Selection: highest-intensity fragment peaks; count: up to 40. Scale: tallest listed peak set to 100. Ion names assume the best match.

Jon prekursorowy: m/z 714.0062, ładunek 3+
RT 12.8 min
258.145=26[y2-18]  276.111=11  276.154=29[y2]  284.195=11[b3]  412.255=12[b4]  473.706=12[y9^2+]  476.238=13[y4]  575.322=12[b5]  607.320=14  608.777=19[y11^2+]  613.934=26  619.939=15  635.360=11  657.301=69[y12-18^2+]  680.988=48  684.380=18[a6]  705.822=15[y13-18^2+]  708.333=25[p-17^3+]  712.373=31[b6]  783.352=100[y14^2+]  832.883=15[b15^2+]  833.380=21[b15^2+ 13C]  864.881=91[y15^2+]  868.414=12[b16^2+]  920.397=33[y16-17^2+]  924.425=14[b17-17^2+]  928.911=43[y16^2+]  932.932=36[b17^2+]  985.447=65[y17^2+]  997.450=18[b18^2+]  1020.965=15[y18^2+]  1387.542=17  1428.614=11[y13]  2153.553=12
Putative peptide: VALQYHPDRNPGNSDAEEK (99%)
Modifications: none | Theoretical neutral mass: 2138.9981 Da | Precursor mass error: -0.6 ppm | Explained intensity: 83% | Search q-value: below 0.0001 | Source protein: Chaperone protein DnaJ (dnaJ, Q1DEA7) | Organism: Myxococcus xanthus | Precursor neutral mass: 2138.997 Da | Order taken from the database: P7-D8, R9-N10, P11-D15

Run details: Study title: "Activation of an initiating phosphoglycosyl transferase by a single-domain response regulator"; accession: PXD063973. Derived from Myxococcus xanthus DK 1622. Sample conditions: strain: DK1622 background; material: cells. enzyme=trypsin. MS2 spectra: HCD, acquired on Orbitrap Exploris 480.